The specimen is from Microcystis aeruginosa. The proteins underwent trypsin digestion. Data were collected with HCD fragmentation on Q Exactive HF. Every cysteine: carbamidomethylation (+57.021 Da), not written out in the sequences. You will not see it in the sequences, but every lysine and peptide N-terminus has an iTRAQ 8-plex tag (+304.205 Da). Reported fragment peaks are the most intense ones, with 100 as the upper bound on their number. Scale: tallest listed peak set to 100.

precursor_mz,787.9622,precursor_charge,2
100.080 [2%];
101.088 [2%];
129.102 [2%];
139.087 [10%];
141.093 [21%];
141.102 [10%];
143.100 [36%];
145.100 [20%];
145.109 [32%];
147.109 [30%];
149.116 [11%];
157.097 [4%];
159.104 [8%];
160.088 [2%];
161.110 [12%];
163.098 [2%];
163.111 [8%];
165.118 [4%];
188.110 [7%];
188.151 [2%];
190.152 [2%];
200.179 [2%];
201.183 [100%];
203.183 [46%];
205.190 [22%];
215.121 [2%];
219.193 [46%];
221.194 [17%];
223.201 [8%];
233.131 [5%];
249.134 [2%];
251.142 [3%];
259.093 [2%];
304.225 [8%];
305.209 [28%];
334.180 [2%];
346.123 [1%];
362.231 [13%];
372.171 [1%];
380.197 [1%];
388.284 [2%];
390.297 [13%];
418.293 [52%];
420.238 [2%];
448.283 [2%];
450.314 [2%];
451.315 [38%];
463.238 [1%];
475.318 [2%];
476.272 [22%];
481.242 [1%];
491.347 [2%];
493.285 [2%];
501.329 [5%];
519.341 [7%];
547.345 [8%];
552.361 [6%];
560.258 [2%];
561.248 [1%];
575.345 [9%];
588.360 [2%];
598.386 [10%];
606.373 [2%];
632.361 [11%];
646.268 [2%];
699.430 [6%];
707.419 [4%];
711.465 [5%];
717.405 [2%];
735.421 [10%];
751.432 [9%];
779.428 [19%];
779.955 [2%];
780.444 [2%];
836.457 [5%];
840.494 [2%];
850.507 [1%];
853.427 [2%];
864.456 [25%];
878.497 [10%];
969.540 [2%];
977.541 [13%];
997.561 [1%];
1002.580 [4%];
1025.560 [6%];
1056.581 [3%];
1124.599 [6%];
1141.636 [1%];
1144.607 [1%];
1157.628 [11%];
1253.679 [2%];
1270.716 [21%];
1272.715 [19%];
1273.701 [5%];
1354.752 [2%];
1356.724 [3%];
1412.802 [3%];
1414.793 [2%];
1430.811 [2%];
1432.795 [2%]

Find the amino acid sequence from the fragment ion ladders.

The precursor sits at m/z 787.9622 with charge 2+, so the neutral mass is 1573.910 Da.

y series (read from the C-terminus; start 19.018, water plus a proton):
y1 451.315: +432.297 = K(+304.21)
y2 598.386: +147.071 = F
y3 711.465: +113.079 = L/I
y5 969.540: +258.075 = a gap consistent with E + E
y6 1056.581: +87.041 = S
y7 1157.628: +101.047 = T
From the end of the y ladder to the whole peptide (MH+): 417.29 = L/I with the terminal +304.21

b ladder from the N-terminus, baseline proton = 1.007:
b1 418.293: +417.286 = L/I with the terminal +304.21
b2 519.341: +101.048 = T
b3 606.373: +87.032 = S
b4 735.421: +129.048 = E
b5 864.456: +129.035 = E
b6 977.541: +113.085 = L/I
b7 1124.599: +147.058 = F
Step from the last b ion to MH+ less water: 432.31 = K(+304.21)

For the matched peptide, ITSEELFK, the calculated mass is 1573.918 Da. Caveat: nothing in these steps tells L from I.

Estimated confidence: near certain, 99%
Marked peaks:
mz,ion
418.293,b1+
451.315,y1+
305.209,intact tag
864.456,b5+
476.272,y5-H2O++
977.541,b6+
390.297,a1+
1157.628,y7+
598.386,y2+
735.421,b4+
519.341,b2+
1124.599,b7+
711.465,y3+
836.457,a5+
501.329,b2-H2O+
707.419,a4+
1056.581,y6+
588.360,b3-H2O+
606.373,b3+
717.405,b4-H2O+
969.540,y5+
491.347,a2+
372.171,int. EEL
346.123,int. SEE